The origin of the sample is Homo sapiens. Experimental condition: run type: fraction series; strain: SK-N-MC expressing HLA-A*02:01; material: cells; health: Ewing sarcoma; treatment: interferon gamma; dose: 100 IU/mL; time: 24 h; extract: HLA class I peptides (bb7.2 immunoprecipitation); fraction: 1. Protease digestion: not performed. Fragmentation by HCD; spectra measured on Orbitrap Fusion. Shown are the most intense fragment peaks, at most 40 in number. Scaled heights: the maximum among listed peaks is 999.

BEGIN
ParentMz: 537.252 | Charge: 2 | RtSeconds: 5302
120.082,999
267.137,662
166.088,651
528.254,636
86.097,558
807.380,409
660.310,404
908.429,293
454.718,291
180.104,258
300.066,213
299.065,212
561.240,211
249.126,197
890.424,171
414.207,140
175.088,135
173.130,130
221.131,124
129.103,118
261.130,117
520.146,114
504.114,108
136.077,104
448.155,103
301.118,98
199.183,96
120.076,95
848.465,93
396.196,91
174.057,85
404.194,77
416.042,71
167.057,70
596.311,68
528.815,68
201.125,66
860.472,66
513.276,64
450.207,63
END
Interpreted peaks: 166.088 -> y1 +F, 267.137 -> y2 +T, 414.207 -> y3 +F, 513.276 -> y4 +V, 261.130 -> b2 +LM(ox), 561.240 -> b5 +DGQ, 660.310 -> b6 +V, 807.380 -> b7 +F, 908.429 -> b8 +T, 249.126 -> y2-H2O, 396.196 -> y3-H2O, 596.311 -> b6-CH4SO, 890.424 -> b8-H2O, 528.254 -> precursor-H2O^2+, 301.118 -> DGQ internal, 448.155 -> M(ox)DGQ internal, 86.097 -> imm(L/I), 120.082 -> imm(F)
Candidates, best first:
#1 LM(ox)DGQVFTF (very strong)
PTMs: oxidation on M2
Elemental formula: C49H72N10O15S
Explained intensity: 69%
Bonds covered: 5 of 8
Protein's organism: Homo sapiens
Observed mass: 1072.489 Da
Order not shown by the fragments: L1-M2, D3-Q5